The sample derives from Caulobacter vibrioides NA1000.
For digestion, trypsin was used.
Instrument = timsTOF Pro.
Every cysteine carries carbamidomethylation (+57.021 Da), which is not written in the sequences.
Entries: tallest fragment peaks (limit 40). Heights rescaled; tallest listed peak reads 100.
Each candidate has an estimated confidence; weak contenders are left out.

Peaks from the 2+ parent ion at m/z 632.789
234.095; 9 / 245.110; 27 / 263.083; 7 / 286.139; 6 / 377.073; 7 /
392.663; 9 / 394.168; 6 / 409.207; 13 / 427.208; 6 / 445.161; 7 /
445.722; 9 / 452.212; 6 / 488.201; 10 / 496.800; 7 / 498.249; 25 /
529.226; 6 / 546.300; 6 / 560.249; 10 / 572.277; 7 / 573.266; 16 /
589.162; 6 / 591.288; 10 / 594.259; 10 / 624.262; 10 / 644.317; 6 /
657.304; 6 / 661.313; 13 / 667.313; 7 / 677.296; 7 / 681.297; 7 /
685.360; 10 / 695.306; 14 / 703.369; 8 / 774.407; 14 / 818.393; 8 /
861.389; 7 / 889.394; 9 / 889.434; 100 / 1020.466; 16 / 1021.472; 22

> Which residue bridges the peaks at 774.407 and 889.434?
The residue mass of aspartate (D) is 115.027, which matches the gap of 115.027.

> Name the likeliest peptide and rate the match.
APDITYIDMPE
Confidence: secure

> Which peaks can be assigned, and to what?
y2 = 245.110, b5 = 498.249, b6 = 661.313, b7 = 774.407, b8 = 889.434, b9 = 1020.466

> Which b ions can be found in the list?
b5, b6, b7, b8 and b9.